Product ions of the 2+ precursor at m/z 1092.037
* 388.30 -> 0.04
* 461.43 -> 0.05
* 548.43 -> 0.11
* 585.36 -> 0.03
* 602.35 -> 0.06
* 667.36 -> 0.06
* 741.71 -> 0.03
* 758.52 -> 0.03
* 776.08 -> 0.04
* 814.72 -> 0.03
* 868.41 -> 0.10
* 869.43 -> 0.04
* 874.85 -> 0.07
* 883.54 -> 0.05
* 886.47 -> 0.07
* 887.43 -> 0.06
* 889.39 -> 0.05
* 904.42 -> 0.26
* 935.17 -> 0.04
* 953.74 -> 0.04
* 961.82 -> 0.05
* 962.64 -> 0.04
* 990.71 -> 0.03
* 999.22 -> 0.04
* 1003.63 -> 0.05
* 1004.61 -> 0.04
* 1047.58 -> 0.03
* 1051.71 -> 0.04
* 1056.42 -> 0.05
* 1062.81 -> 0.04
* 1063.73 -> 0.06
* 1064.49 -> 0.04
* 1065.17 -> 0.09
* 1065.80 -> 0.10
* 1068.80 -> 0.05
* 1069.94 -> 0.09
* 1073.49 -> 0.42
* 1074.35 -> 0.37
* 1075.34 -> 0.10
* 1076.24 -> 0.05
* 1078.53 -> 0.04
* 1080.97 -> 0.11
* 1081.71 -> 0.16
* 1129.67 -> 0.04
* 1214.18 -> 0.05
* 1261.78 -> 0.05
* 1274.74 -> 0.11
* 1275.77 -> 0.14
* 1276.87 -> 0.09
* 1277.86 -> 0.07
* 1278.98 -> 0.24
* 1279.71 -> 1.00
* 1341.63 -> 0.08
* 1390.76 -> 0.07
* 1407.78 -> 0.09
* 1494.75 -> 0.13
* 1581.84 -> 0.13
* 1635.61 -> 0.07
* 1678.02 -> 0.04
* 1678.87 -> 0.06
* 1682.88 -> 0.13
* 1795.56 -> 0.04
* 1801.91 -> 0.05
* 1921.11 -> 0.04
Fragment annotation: [(1279.71, "y12"), (904.42, "b8"), (1081.71, "y10"), (1682.88, "y16"), (1494.75, "y14"), (1581.84, "y15"), (1407.78, "y13"), (1390.76, "y13-NH3"), (886.47, "b8-H2O"), (1063.73, "y10-H2O"), (602.35, "b5"), (667.36, "y6"), (1261.78, "y12-H2O"), (883.54, "y8"), (388.30, "b3"), (758.52, "b7-H2O"), (585.36, "b5-NH3")]
First choice: MQQITSSQPTPTSELSSAQR[+6.0201] - confident
Mods: a heavy SILAC label on R20
Chemical formula: C82[13C]6H149N27O35S
Calculated monoisotopic mass: 2182.0631 Da
Matched intensity: 40%
Backbone bonds with an ion: 9 of 19
Protein: Protein SYG1 (SYG1, P40528)
Protein positions: 326-345
Protein's organism: Saccharomyces cerevisiae
Observed mass: 2182.059 Da

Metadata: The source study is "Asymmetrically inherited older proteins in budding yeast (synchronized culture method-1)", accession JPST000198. The sample material stems from Saccharomyces cerevisiae. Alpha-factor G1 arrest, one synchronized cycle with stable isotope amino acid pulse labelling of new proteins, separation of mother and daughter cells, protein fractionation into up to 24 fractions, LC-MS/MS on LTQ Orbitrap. Sample conditions: material: mother cells; treatment: alpha-factor synchronization; time: one cell cycle after G1 release; fraction: fraction 10. Digestion was done with trypsin. The peptides were measured on LTQ Orbitrap. Fragment masses are of low resolution, good to about 0.5 m/z.